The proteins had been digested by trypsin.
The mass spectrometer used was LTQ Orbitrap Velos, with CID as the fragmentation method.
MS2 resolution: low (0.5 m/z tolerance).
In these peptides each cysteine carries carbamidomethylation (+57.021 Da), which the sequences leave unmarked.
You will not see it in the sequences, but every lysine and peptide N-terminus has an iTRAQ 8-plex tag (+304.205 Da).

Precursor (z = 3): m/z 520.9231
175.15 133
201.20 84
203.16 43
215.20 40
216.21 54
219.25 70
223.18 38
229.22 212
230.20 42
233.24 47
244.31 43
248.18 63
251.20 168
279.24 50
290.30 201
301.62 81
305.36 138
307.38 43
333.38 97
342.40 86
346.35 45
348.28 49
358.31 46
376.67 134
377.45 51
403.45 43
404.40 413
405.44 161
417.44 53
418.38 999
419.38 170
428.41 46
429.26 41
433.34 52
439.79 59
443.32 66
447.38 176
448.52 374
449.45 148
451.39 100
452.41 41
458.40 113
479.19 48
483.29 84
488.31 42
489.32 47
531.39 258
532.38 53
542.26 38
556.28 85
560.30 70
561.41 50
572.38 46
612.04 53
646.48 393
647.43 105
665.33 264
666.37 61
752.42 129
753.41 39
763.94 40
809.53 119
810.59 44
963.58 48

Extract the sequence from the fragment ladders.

A precursor at m/z 520.9231 with charge 3+ means a neutral mass of 1559.747 Da.

y series, C-terminal end first, starting from the mass of water plus a proton (19.018):
y1 175.15: +156.13 = R
y2 290.30: +115.15 = D
y 665.33: +375.03 = an open gap
y 752.42: +87.09 = S
The gap from the last y ion to the whole peptide (MH+) is 808.33, which corresponds to an open gap

Reading from the N-terminal end, the b series starts at a proton (1.007):
b1 418.38: +417.37 = L/I with the terminal +304.21
b2 531.39: +113.01 = L/I
b3 646.48: +115.09 = D
b4 809.53: +163.05 = Y

What the steps support is LLDYS[375.03]DR; they leave the rest open. Any L could be I.

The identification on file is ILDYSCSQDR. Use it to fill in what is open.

The gap of 375.03 is C(cam)SQ, calculated 375.121.
The peptide's calculated mass is 1559.756 Da.

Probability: 99%
Assigned peaks:
ion	m/z
y1	175.15
y2	290.30
y5	665.33
y5++	333.38
y6	752.42
y6++	376.67
y7++	458.40
b1	418.38
b2	531.39
b3	646.48
b4	809.53
b5++	448.52
y4-NH3	488.31
b1 isotope	419.38
b2 isotope	532.38
b3 isotope	647.43
y5 isotope	666.37
y6 isotope	753.41
b4 isotope	810.59